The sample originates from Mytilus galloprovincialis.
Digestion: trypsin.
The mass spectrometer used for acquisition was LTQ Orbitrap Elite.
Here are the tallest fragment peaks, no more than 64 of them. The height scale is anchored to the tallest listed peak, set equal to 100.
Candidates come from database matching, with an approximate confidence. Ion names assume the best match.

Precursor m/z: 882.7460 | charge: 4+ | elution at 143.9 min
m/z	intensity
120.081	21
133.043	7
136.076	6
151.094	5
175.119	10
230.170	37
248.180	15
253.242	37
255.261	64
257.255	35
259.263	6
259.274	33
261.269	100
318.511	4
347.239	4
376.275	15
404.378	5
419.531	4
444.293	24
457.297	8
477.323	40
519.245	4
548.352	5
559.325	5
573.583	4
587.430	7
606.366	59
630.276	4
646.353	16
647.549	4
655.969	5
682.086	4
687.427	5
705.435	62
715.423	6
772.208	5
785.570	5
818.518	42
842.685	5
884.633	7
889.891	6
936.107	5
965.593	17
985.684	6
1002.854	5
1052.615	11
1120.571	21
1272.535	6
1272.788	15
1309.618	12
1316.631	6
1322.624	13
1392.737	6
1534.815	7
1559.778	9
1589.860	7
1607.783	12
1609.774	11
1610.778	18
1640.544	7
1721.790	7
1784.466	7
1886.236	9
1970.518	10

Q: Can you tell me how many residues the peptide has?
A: It contains 23 residues.

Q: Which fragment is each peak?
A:
376.275 → y1 +K(tmt)
477.323 → y2 +T
606.366 → y3 +E
705.435 → y4 +V
818.518 → y5 +L
965.593 → y6 +F
1052.615 → y7 +S
587.430 → b1 +(tmt)-K(tmt)
785.570 → b3 +VV
884.633 → b4 +V
985.684 → b5 +T
1272.788 → b8 +ATD
687.427 → y4-18
120.081 → immonium F
133.043 → immonium C(cam)
230.170 → whole tag

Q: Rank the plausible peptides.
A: (tmt)-K(tmt)VVVTATDK(tmt)WGAEDQC(cam)SFLVETK(tmt) (very high)

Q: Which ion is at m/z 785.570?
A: Ion: b3. m/z: 785.570. Corresponds to the first 3 residues (KVV), charge 1+.

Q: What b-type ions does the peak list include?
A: b1, b3, b4, b5 and b8.